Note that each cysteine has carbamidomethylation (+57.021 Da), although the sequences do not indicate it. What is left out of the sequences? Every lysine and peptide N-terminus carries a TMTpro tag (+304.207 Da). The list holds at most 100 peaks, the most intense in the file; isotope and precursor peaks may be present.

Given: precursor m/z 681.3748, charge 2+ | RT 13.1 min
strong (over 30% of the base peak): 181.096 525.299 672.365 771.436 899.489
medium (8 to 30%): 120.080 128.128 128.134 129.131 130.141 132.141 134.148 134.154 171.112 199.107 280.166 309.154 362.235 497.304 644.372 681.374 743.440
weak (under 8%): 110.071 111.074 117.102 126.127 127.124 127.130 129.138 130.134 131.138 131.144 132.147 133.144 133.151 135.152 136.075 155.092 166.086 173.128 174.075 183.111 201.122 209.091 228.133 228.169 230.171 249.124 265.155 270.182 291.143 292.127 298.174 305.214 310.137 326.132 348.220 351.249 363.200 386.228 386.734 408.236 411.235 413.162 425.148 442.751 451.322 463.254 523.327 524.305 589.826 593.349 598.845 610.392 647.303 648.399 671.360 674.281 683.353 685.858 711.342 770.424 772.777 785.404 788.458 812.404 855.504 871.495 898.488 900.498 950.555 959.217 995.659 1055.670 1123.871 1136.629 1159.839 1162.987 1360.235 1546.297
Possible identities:
1) GYFVQPTVF (secure)
Modifications: only the fixed ones | Calculated mass: 1360.7352 Da | Precursor mass error: -0.1 ppm | Explained intensity: 78% | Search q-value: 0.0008 | From protein: Aldehyde dehydrogenase 1A1 (ALDH1A1, P00352) | Organism: Homo sapiens | Neutral mass: 1360.735 Da | Peptide ends: one end was not made by the enzyme
Peak identities:
* 120.080 = F immonium
* 126.127 = tag reporter
* 127.124 = tag reporter
* 127.130 = tag reporter
* 128.128 = tag reporter
* 128.134 = tag reporter
* 129.131 = tag reporter
* 129.138 = tag reporter
* 130.134 = tag reporter
* 130.141 = tag reporter
* 131.138 = tag reporter
* 131.144 = tag reporter
* 132.141 = tag reporter
* 132.147 = tag reporter
* 133.144 = tag reporter
* 133.151 = tag reporter
* 134.148 = tag reporter
* 134.154 = tag reporter
* 135.152 = tag reporter
* 136.075 = Y immonium
* 166.086 = y1
* 171.112 = int(PT-CO)
* 173.128 = int(TV-CO)
* 181.096 = int(PT-H2O)
* 183.111 = int(TV-H2O)
* 199.107 = int(PT)
* 201.122 = int(TV)
* 228.133 = int(VQ)
* 265.155 = y2
* 280.166 = int(PTV-H2O)
* 298.174 = int(PTV)
* 305.214 = whole tag
* 362.235 = b1
* 463.254 = y4
* 497.304 = a2
* 525.299 = b2
* 644.372 = a3
* 672.365 = b3
* 681.374 = p++
* 743.440 = a4
* 771.436 = b4
* 871.495 = a5
* 899.489 = b5
* 900.498 = b5 iso1

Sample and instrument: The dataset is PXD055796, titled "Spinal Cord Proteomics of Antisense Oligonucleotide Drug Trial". Sampled organism(s): Homo sapiens. Conditions of this sample: run type: fraction series; material: spinal cord tissue; extract: high-pH reversed-phase peptide fraction; fraction: 06. Protease used: trypsin. How were the spectra acquired? On Orbitrap Astral, using HCD.